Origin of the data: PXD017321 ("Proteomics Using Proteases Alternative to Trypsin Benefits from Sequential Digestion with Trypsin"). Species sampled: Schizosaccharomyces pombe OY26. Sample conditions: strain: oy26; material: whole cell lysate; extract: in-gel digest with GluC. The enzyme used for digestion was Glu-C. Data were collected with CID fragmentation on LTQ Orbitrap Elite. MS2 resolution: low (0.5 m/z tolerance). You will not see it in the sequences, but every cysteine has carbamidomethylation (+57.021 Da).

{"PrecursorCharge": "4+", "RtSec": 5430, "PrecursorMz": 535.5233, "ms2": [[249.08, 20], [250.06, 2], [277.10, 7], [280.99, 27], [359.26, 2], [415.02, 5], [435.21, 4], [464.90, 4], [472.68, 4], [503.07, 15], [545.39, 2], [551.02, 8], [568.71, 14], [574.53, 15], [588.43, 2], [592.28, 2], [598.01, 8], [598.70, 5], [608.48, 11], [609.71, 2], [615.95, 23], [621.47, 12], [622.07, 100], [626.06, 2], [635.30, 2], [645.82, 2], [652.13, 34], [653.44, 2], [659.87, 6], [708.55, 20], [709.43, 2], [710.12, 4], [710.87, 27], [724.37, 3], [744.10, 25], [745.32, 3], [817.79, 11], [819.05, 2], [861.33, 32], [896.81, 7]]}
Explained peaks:
464.90: y7++
551.02: y9++
608.48: y10++
652.13: y11++
708.55: y12++
472.68: y12+++
744.10: y13++
817.79: y14++
545.39: y14+++
861.33: y15++
574.53: y15+++
622.07: y17+++
653.44: b6+
724.37: b7+
249.08: a2+
Proposed sequence: YLAASFALSN(+0.98)GDRPHLMKF
Match confidence: 90%
Modified residues: deamidation on N10; Chemical formula: C98H147N25O27S; Calculated monoisotopic mass: 2138.0619 Da; Bonds covered: 9 of 18; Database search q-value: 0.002; Protein: Large ribosomal subunit protein eL6 (rpl6, P79071); Position in protein: 177-195; Organism: Schizosaccharomyces pombe; Observed mass: 2138.064 Da; Order not shown by the fragments: Y1-L2, G11-D12, R13-F19